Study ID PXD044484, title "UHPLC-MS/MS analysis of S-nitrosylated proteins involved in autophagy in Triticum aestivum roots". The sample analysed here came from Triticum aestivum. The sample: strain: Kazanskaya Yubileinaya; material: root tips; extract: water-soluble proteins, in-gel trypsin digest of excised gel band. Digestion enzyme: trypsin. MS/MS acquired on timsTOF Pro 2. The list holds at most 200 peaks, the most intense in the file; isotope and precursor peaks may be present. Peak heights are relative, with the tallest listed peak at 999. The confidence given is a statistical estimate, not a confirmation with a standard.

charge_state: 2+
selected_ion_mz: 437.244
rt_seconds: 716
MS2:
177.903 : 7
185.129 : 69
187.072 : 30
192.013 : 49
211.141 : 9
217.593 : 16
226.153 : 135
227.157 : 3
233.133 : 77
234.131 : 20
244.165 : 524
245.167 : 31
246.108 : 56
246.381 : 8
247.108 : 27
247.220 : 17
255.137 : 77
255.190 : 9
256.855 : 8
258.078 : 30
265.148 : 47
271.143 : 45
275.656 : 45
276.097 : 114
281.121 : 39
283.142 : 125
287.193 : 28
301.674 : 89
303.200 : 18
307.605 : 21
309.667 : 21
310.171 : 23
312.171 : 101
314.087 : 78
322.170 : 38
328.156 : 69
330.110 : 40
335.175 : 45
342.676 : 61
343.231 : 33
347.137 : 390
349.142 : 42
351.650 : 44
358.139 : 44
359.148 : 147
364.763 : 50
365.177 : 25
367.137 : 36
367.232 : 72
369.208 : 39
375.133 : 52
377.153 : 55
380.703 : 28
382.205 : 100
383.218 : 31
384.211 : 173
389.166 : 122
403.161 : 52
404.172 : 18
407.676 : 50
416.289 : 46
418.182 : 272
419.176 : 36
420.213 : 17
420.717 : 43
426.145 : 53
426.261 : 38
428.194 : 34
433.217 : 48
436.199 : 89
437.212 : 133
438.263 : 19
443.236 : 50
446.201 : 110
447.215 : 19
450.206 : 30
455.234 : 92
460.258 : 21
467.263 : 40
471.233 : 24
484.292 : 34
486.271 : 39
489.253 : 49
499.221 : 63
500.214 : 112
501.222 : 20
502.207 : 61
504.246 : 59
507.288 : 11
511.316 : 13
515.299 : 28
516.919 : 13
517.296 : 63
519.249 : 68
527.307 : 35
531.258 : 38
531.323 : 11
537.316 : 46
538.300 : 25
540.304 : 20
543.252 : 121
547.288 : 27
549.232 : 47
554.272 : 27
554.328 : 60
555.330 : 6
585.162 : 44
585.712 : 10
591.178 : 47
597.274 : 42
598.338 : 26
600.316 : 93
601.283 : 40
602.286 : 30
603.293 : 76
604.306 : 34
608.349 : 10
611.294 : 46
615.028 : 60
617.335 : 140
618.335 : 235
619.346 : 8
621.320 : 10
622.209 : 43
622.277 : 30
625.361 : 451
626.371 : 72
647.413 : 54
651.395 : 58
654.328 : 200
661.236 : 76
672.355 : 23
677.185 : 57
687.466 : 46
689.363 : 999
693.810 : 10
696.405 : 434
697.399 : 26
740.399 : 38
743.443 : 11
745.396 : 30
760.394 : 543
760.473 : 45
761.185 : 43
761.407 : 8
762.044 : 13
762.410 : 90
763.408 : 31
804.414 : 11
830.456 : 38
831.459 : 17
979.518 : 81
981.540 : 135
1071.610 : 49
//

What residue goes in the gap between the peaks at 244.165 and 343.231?
The spacing of 99.066 matches valine (V), whose residue mass is 99.068.

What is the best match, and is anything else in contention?
LAAQM(ox)VPK
Probability correct: 95%

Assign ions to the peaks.
m/z 185.129: b2
m/z 226.153: y2-H2O
m/z 227.157: y2-H2O M+1
m/z 244.165: y2
m/z 245.167: y2 M+1
m/z 309.667: y5^2+
m/z 343.231: y3
m/z 347.137: internal-AQM(ox)
m/z 380.703: y7^2+
m/z 467.263: b5-CH4SO
m/z 531.258: b5
m/z 554.328: y5-CH4SO
m/z 555.330: y5-CH4SO M+1
m/z 618.335: y5
m/z 625.361: y6-CH4SO
m/z 689.363: y6
m/z 696.405: y7-CH4SO
m/z 760.394: y7